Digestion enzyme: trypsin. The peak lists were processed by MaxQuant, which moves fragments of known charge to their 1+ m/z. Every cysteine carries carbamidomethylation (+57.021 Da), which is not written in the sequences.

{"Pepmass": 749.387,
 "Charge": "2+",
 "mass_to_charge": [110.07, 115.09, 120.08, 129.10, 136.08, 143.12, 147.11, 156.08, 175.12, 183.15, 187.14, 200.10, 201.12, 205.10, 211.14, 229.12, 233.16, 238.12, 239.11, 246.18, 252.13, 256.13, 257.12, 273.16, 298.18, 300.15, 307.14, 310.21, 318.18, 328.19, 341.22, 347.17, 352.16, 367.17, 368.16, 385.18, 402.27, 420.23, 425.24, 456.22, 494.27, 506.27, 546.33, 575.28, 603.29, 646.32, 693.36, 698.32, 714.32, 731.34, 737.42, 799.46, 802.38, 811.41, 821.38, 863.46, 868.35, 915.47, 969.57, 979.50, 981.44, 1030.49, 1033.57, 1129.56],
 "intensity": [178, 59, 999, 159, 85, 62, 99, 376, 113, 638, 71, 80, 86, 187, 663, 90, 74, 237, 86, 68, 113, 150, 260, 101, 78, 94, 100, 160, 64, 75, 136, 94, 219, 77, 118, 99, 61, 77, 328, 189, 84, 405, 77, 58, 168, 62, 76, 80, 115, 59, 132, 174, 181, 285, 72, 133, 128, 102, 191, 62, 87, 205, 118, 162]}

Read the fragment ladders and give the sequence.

Since the precursor at m/z 749.387 has charge 2+, its neutral mass is 1496.759 Da.

Starting from water plus a proton (19.018), the y series reads from the C-terminus:
y1 156.08: +137.06 = H
y2 257.12: +101.04 = T
y3 385.18: +128.06 = Q
y4 456.22: +71.04 = A
y5 603.29: +147.07 = F
y6 731.34: +128.05 = Q
y7 802.38: +71.04 = A
y8 915.47: +113.09 = L/I
y9 1030.49: +115.02 = D
y10 1129.56: +99.07 = V
From the last y ion to the whole peptide (MH+): 368.21 = a gap (residues unknown)

Partial sequence: <gap 368.21>VDLAQFAQTH. Any L could be I.

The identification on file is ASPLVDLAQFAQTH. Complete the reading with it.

Gap 368.21 -> ASPL (368.206)
Whole peptide: calculated 1496.762 Da, measured 1496.759.

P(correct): 99%
Annotated peaks: {"Imm-H": 110.07, "Imm-F": 120.08, "y1": 156.08, "b3-H2O": 238.12, "y2-H2O": 239.11, "b3": 256.13, "y2": 257.12, "SPL internal": 298.18, "PLV internal": 310.21, "LVD internal": 328.19, "AQF internal": 347.17, "y3-H2O": 367.17, "y3-NH3": 368.16, "y3": 385.18, "PLVD internal": 425.24, "y4": 456.22, "y5": 603.29, "y6-NH3": 714.32, "y6": 731.34, "y7": 802.38, "y8": 915.47, "y9": 1030.49, "y10": 1129.56}